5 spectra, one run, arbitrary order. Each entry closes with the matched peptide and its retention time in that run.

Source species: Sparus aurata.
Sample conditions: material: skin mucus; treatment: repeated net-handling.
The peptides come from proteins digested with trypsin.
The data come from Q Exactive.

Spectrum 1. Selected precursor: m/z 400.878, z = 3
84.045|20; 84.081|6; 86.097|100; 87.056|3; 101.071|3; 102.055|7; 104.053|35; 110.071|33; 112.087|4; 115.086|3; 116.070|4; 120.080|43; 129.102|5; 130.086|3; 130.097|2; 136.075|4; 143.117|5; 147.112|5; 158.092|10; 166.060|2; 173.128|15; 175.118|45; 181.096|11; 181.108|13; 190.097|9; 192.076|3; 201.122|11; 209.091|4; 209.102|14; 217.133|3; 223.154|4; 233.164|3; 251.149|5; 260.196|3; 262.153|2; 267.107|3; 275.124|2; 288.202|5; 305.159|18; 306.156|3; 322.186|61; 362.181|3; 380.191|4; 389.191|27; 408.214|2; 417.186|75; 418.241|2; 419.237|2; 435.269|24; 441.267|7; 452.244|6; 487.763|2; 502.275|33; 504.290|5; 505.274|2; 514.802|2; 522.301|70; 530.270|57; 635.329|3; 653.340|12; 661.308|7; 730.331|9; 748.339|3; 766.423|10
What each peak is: y1 +R (175.118); y2 +F (322.186); y3 +L (435.269); y4 +S (522.301); y5 +M (653.340); y6 +L (766.423); y7^2 +H (452.244); y8^2 +A (487.763); y1-17 (158.092); y2-17 (305.159); y3-17 (418.241); y4-18 (504.290); y4-17 (505.274); y5-18 (635.329); b2-18 (209.091); b4-18 (417.186); b5-18 (530.270); b6-18 (661.308); b7-18 (748.339); a1 (102.055); int(SL-28) (173.128); int(AH-28) (181.108); int(SL) (201.122); int(AH) (209.102); int(HL-28) (223.154); int(HL) (251.149); int(PAH) (306.156); int(PAHL) (419.237); imm. E-18 (84.045); imm. L/I (86.097); imm. M (104.053); imm. H (110.071); imm. R-17 (112.087); imm. F (120.080)
Peptide call: EPAHLMSLFR
Est. probability: 99%
Recorded at 111.7 min

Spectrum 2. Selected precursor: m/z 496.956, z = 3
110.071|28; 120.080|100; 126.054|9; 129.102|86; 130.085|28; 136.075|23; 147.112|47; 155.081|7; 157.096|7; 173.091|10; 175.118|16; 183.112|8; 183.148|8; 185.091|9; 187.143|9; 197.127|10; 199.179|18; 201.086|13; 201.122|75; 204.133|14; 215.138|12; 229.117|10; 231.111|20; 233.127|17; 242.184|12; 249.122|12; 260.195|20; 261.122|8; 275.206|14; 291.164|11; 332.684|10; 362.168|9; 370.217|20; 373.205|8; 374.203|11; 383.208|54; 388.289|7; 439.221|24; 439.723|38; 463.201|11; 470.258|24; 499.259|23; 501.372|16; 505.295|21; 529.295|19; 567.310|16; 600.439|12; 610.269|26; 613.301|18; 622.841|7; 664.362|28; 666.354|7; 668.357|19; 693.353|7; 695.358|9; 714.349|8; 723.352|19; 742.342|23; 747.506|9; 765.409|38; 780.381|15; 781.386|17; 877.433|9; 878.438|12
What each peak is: y1 +K (147.112); y2 +K (275.206); y3 +L (388.289); y4 +L (501.372); y5 +V (600.439); y6 +F (747.506); b4 (370.217); b5 +E (499.259); b6 +N (613.301); b7 +E (742.342); y1-18 (129.102); y1-17 (130.085); y11-17^2 (622.841); a7 (714.349); imm. F (120.080)
Peptide call: RAAAENEFVLLKK
Est. probability: 99%
Looks chimeric with: HGPNGFIVPPPPEK [z=3] - y3 (373.205); b5 (463.201); y4 (470.258); y5 (567.310); b6 (610.269); y6 (664.362); b7 (723.352)
Recorded at 62.1 min

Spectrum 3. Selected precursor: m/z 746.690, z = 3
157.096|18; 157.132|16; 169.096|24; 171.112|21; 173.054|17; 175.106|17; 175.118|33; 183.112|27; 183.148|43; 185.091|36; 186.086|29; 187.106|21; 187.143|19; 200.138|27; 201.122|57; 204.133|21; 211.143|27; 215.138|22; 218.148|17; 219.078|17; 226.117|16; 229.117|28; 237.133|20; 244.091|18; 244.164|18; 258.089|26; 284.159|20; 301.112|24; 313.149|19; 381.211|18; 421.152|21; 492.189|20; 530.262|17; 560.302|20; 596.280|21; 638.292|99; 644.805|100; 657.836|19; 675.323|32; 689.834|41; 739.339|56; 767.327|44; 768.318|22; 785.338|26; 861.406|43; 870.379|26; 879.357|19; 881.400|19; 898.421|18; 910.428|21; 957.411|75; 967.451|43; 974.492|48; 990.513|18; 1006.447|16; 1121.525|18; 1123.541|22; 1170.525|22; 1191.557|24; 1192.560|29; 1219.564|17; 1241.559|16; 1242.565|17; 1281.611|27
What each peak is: y2 +AK (218.148); y3 +Y (381.211); y5 +PC[Carbamidomethyl] (638.292); y6 +T (739.339); y7 +M (870.379); y8 +S (957.411); y11 +GGV (1170.525); y12 +A (1241.559); b2 +EV (229.117); b8 (785.338); b9 +L (898.421); y2-18 (200.138); b8-18 (767.327); b8-17 (768.318); b9-17 (881.400); a2 (201.122); int(AGG) (186.086); int(NEG) (301.112); int(PC[Carbamidomethyl]Y) (421.152); int(PC[Carbamidomethyl]YA) (492.189); y12 13C (1242.565)
Peptide call: EVANEGNALVAGGVSMTPC[Carbamidomethyl]YAK
Est. probability: 99%
Recorded at 96.7 min

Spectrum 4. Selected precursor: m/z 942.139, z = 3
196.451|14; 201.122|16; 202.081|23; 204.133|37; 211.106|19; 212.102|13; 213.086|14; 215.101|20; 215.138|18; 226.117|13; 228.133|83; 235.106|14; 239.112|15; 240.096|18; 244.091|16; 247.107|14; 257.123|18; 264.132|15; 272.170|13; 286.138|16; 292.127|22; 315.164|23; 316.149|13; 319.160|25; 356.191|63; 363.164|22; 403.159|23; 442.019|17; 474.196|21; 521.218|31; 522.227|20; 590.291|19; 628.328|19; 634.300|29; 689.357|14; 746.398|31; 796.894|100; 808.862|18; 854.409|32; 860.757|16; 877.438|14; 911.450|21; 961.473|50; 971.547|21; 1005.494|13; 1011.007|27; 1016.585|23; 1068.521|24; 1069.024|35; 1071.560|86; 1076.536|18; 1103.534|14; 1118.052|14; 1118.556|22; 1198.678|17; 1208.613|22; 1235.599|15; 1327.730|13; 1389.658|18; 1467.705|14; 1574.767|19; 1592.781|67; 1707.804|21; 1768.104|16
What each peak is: y2 +GK (204.133); y3 +D (319.160); y5 +SD (521.218); y6 +L (634.300); y10 (1071.560); y11 +H (1208.613); y15 (1592.781); y15^2 (796.894); y16 +D (1707.804); y16^2 (854.409); y18^2 +TL (961.473); y19^2 +V (1011.007); y20^2 +D (1068.521); y21^2 +V (1118.052); b2 +VQ (228.133); b3 +Q (356.191); b5 +YA (590.291); b6 +V (689.357); y15-18 (1574.767); b2-17 (211.106); int(VT) (201.122); int(PN) (212.102); int(DP) (213.086); int(VD) (215.101); int(TL) (215.138); int(YA) (235.106); int(QQ) (257.123); int(QY-28) (264.132); int(AVD) (286.138); int(QY) (292.127); int(DVT) (316.149); int(QYA) (363.164); int(PDTAH) (522.227); y20^2 13C (1069.024); y21^2 13C (1118.556)
Peptide call: VQQYAVDVTLDPDTAHPNLILSDDGK
Est. probability: 99%
Recorded at 120.6 min

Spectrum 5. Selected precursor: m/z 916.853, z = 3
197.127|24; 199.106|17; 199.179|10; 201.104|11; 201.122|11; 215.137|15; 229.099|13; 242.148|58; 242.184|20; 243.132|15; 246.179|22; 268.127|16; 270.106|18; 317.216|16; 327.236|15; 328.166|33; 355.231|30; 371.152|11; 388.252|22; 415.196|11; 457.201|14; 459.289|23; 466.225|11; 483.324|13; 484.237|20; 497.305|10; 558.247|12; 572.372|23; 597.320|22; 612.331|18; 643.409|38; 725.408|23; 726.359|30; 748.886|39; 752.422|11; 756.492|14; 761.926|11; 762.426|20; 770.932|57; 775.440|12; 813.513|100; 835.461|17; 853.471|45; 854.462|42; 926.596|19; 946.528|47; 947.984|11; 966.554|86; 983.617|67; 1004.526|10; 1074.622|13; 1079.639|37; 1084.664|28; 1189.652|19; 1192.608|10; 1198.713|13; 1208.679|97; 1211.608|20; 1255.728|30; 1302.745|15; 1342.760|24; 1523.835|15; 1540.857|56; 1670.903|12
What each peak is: y2 +VK (246.179); y3 +A (317.216); y4 +A (388.252); y5 +A (459.289); y6 +L (572.372); y7 +A (643.409); y8 +L (756.492); y9 +G (813.513); y10 +I (926.596); y11 +G (983.617); y12 +T (1084.664); y13 +N (1198.713); y14 +G (1255.728); y15 +S (1342.760); y17 +PT (1540.857); y17^2 (770.932); b3 +AGI (242.148); b4 +L (355.231); b5 +K (483.324); b8 +PGD (752.422); b9 +T (853.471); b10 +I (966.554); b11 +I (1079.639); b12 +E (1208.679); y17-17 (1523.835); y17-18^2 (761.926); y17-17^2 (762.426); a4 (327.236); int(TI-18) (197.127); int(PT) (199.106); int(TI) (215.137); int(LK) (242.184); int(IE) (243.132); int(PGD) (270.106); int(PGDT) (371.152); int(PTSGN) (457.201); int(PGDTI) (484.237); int(PTSGNT) (558.247); int(PGDTII) (597.320)
Peptide call: AGILKPGDTIIEPTSGNTGIGLALAAAVK
Est. probability: 99%
Looks chimeric with: MPVSAQQLFEC[Carbamidomethyl]GVLDKPTFNQLVK [z=3] - b2 (229.099); b3 (328.166); b4 (415.196); y8 (946.528); y9 (1074.622); y10 (1189.652)
Recorded at 142.0 min